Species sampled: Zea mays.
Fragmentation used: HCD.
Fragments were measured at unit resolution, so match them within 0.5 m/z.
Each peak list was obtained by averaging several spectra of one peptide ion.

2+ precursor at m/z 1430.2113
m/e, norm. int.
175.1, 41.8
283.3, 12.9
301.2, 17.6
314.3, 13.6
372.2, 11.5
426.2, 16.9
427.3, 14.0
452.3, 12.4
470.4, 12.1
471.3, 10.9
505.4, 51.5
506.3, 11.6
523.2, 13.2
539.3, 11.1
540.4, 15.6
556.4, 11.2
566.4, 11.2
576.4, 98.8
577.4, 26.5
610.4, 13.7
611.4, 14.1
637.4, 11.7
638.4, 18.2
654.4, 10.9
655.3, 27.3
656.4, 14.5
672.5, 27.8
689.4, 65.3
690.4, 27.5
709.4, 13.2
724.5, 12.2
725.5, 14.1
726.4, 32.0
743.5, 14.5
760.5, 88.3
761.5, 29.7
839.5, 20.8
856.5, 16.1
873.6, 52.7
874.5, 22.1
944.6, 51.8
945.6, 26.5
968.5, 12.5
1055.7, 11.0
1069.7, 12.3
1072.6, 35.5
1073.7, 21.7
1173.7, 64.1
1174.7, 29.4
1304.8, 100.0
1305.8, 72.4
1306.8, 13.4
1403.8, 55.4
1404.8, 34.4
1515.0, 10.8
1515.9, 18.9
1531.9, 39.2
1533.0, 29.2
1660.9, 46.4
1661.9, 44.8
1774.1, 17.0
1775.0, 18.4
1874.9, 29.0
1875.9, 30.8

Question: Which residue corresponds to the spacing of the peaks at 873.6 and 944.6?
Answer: The two peaks differ by 71.0; this matches alanine (A), residue mass 71.0.

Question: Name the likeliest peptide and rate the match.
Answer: NSVGENAALETLEQVMTQALALANTDR
Conf.: firm
Could also be: none in contention

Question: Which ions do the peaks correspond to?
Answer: 175.1 is y1 +R, 505.4 is y4 +NTD, 576.4 is y5 +A, 689.4 is y6 +L, 760.5 is y7 +A, 873.6 is y8 +L, 944.6 is y9 +A, 1072.6 is y10 +Q, 1173.7 is y11 +T, 1304.8 is y12 +M, 1403.8 is y13 +V, 1531.9 is y14 +Q, 1660.9 is y15 +E, 1774.1 is y16 +L, 1874.9 is y17 +T, 301.2 is b3 +NSV, 856.5 is b9, 1055.7 is y10-NH3, 283.3 is b3-H2O, 470.4 is b5-NH3, 654.4 is b7-H2O, 655.3 is b7-NH3, 725.5 is b8-H2O, 726.4 is b8-NH3, 839.5 is b9-NH3, 968.5 is b10-NH3, 1069.7 is b11-NH3, 672.5 is b7 or y6-NH3, 743.5 is b8 or y7-NH3, 506.3 is y4+i, 577.4 is y5+i, 656.4 is b7-NH3+i, 690.4 is y6+i, 761.5 is y7+i, 874.5 is y8+i, 945.6 is y9+i, 1073.7 is y10+i, 1174.7 is y11+i, 1305.8 is y12+i, 1404.8 is y13+i, 1533.0 is y14+i, 1661.9 is y15+i, 1775.0 is y16+i, 1875.9 is y17+i

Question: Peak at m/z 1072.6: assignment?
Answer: mz=1072.6; ion=y10; description=the last 10 residues (QALALANTDR), charge 1+